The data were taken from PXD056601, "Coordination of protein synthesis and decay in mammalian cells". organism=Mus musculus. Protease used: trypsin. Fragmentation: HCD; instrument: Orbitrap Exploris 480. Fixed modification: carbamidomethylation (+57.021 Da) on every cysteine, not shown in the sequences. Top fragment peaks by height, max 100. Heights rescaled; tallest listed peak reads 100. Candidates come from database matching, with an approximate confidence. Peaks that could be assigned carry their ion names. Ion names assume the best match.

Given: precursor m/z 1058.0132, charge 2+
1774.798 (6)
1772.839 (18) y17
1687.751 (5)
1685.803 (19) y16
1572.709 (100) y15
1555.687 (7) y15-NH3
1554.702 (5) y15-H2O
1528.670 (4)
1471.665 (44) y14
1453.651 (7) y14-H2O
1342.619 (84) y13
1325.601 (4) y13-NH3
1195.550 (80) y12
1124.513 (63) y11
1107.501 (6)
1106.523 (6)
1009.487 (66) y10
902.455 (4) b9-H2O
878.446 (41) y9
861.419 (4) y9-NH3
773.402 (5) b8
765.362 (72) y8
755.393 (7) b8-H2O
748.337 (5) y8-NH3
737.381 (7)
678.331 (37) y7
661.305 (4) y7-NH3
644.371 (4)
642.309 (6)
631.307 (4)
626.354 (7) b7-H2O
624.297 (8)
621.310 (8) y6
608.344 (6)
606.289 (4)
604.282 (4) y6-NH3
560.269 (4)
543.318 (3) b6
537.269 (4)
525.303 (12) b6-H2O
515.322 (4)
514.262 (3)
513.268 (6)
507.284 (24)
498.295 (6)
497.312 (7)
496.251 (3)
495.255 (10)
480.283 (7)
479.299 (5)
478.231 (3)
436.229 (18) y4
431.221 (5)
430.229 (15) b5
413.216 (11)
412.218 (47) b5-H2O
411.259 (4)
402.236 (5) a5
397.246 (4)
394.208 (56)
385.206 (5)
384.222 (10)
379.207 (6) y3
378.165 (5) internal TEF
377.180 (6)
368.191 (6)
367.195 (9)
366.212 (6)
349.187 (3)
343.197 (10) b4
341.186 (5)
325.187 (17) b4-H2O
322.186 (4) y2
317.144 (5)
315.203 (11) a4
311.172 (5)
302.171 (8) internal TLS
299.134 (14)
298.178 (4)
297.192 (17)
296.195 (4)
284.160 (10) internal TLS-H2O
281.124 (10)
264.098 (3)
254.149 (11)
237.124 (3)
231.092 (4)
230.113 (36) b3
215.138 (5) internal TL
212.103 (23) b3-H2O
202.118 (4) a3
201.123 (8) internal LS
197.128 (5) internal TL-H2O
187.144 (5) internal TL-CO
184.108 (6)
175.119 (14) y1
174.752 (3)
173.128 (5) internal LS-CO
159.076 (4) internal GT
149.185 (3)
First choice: AGTLSITEFADMLSGNAGGFR
Confidence in the match: 0.99
Next best: -
Modifications: none
Calculated monoisotopic mass: 2114.0103 Da
Mass error: +0.8 ppm
Bond coverage: 17 of 20
Source protein: Plectin (Plec, Q9QXS1)
Residues: 4368-4388
Neutral mass: 2114.012 Da
Order not shown by the fragments: A1-T3, N16-A17